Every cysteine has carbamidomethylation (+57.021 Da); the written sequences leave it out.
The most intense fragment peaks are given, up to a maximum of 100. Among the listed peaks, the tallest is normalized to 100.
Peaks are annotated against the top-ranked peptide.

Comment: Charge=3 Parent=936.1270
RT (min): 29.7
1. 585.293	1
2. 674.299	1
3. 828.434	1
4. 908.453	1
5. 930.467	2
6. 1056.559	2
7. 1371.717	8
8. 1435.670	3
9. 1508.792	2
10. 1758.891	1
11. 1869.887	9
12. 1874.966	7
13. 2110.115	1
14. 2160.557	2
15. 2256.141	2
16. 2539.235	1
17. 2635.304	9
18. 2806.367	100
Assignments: 585.293 is y4; 1371.717 is y12; 1508.792 is y13 +H; 2635.304 is y24; 1435.670 is b14; 930.467 is precursor-NH3(3+); 2806.367 is precursor
Likeliest peptide: GNPGSHFCGGTLIHPSFVLTAAHCLR (confidence 60%); alternatively something unlisted (confidence 40%)

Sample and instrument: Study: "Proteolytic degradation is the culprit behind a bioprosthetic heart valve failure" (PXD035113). The sample was obtained from Homo sapiens. Cleavage enzyme: trypsin. Analysis was carried out on maXis.